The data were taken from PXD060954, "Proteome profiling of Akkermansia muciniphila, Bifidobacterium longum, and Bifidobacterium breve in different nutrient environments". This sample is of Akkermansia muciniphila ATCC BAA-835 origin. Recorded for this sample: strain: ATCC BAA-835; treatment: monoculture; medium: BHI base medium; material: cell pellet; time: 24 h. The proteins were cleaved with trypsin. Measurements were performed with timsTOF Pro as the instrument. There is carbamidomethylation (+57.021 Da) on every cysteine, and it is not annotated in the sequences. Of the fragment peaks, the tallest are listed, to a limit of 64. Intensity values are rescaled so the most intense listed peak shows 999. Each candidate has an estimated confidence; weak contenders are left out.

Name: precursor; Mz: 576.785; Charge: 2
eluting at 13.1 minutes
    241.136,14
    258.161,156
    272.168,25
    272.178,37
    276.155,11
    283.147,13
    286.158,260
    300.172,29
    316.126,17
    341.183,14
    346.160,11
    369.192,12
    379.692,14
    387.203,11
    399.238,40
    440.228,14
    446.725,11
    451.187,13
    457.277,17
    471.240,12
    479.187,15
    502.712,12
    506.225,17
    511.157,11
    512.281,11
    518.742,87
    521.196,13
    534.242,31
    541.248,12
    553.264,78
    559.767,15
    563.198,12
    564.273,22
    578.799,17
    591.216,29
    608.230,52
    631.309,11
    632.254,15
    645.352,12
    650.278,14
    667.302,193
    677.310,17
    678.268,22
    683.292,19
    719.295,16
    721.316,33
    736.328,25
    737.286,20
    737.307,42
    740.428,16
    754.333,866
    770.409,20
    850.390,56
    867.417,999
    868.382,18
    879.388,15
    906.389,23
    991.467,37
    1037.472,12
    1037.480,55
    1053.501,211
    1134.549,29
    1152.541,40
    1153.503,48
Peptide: VWISNGGYEK
Conf.: 99%
PTMs: none | Calculated monoisotopic mass: 1151.5611 Da | Matched intensity: 77% | Backbone bonds with an ion: 6 of 9 | Measured neutral mass: 1151.555 Da
Ion assignments: y2 = 276.16; y5 = 553.26; y6 = 667.30; y7 = 754.33; y8 = 867.42; y9 = 1053.50; b2 = 286.16; b3 = 399.24; y6-NH3 = 650.28; y7-H2O = 736.33; y7-NH3 = 737.31; y8-NH3 = 850.39; y9-NH3++ = 518.74; a2 = 258.16; internal-WI = 300.17; internal-SNGG = 316.13; internal-WIS-H2O = 369.19; internal-WIS = 387.20